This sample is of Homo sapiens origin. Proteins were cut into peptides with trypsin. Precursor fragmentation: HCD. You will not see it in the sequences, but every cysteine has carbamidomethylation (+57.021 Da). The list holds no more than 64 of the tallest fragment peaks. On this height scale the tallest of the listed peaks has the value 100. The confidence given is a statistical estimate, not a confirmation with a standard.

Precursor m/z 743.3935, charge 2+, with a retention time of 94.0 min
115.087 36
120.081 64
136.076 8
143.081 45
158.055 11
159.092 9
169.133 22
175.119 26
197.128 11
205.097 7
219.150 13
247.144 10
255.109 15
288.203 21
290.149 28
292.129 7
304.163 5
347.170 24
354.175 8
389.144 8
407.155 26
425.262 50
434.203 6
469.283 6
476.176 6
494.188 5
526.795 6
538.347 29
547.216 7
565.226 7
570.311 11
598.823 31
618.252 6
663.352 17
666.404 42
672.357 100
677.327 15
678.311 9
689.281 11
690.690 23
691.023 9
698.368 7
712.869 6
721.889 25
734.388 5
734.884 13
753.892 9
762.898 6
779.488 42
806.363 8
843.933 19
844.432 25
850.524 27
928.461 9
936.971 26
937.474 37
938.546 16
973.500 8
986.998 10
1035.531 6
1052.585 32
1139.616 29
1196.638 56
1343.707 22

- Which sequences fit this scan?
  (carb)-VFGSDSALQIHLR - 0.99

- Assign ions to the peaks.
  115.087: a1
120.081: Imm-F
143.081: b1
175.119: y1
205.097: int. FG
288.203: y2
290.149: b2
292.129: int. FGS
347.170: b3
407.155: int. FGSD
425.262: y3
434.203: b4
469.283: y8²⁺
526.795: y9²⁺
538.347: y4
570.311: y10²⁺
598.823: y11²⁺
618.252: b6-H2O
663.352: y12-H2O²⁺
666.404: y5
672.357: y12²⁺
734.388: p-H2O²⁺
734.884: p-NH3²⁺
779.488: y6
850.524: y7
1052.585: y9
1139.616: y10
1196.638: y11
1343.707: y12

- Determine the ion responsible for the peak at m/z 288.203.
  The ion at m/z 288.203 is y2, corresponding to the last 2 residues (LR), charge 1+.